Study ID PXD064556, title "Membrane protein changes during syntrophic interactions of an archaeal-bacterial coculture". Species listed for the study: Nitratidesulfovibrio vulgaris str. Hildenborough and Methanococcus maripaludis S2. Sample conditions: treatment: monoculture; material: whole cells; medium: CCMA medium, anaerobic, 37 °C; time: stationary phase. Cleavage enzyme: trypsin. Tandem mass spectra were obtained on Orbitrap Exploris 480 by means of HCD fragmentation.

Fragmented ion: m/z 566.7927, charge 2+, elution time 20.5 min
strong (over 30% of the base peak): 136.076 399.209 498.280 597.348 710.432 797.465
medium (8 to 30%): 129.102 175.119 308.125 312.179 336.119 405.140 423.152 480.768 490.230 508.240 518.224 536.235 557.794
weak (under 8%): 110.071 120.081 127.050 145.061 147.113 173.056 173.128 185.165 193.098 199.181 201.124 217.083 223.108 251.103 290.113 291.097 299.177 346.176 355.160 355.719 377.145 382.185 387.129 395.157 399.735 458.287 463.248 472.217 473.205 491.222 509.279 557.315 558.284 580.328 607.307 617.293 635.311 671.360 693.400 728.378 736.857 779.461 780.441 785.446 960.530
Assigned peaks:
* 175.119 = y1+ +R
* 312.179 = y2+ +H
* 399.209 = y3+ +S
* 498.280 = y4+ +V
* 597.348 = y5+ +V
* 299.177 = y5++
* 710.432 = y6+ +L
* 355.719 = y6++
* 797.465 = y7+ +S
* 960.530 = y8+ +Y
* 480.768 = y8++
* 509.279 = y9++ +G
* 173.056 = b2+ +N(+0.98)G
* 336.119 = b3+ +Y
* 423.152 = b4+ +S
* 536.235 = b5+ +L
* 635.311 = b6+ +V
* 382.185 = y3-NH3+
* 693.400 = y6-NH3+
* 779.461 = y7-H2O+
* 780.441 = y7-NH3+
* 405.140 = b4-H2O+
* 518.224 = b5-H2O+
* 617.293 = b6-H2O+
* 145.061 = a2+
* 308.125 = a3+
* 395.157 = a4+
* 508.240 = a5+
* 607.307 = a6+
* 558.284 = p-NH3++
* 173.128 = SL-CO internal
* 201.124 = SL internal
* 223.108 = YS-CO internal
* 251.103 = YS internal
* 110.071 = Imm-H
* 136.076 = Imm-Y
Possible sequences:
1. N(+0.98)GYSLVVSHR 99%
Modified residues: deamidation on N1
Chemical formula: C49H77N15O16
Mass error: +3.2 ppm
Bonds covered: 9 of 9
Protein: Enolase (eno, Q6M075)
Protein's organism: Methanococcus maripaludis
Precursor neutral mass: 1131.571 Da
Stretches of unproven order: none